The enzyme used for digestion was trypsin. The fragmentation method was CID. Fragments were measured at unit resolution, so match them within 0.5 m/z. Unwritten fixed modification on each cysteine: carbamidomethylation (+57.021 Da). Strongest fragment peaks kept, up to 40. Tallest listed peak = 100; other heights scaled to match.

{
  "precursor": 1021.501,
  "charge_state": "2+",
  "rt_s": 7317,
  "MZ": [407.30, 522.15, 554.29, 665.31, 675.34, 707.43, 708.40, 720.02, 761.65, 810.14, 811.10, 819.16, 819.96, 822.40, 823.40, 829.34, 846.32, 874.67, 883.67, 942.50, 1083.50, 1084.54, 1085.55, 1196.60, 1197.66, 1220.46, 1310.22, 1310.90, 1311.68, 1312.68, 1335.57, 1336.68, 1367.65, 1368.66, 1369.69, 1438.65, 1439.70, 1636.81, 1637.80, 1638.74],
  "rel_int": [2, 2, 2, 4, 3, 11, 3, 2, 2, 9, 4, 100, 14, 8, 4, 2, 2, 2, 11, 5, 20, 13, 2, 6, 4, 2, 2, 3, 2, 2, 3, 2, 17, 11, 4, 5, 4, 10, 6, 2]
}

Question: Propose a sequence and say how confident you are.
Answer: LYEPTAGNINFDGQDFLK
Conf.: high, 99%

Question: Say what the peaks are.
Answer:
* 407.30 = y3
* 522.15 = y4
* 707.43 = y6
* 822.40 = y7
* 1083.50 = y9
* 1196.60 = y10
* 1367.65 = y12
* 1438.65 = y13
* 720.02 = y13 2+
* 1636.81 = y15
* 819.16 = y15 2+
* 883.67 = y16 2+
* 675.34 = b6
* 846.32 = b8
* 1335.57 = b12
* 810.14 = y15-H2O 2+
* 829.34 = b8-NH3
* 942.50 = b9-NH3
* 708.40 = y6 isotope
* 823.40 = y7 isotope
* 1084.54 = y9 isotope
* 1197.66 = y10 isotope
* 1336.68 = b12 isotope
* 1368.66 = y12 isotope
* 1439.70 = y13 isotope
* 1637.80 = y15 isotope

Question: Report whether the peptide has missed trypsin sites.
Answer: Missed cleavages: none.

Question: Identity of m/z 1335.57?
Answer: mz=1335.57; ion=b12; description=the first 12 residues (LYEPTAGNINFD), charge 1+

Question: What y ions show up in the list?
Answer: y3, y4, y6, y7, y9, y10, y12, y13, y15 and y16.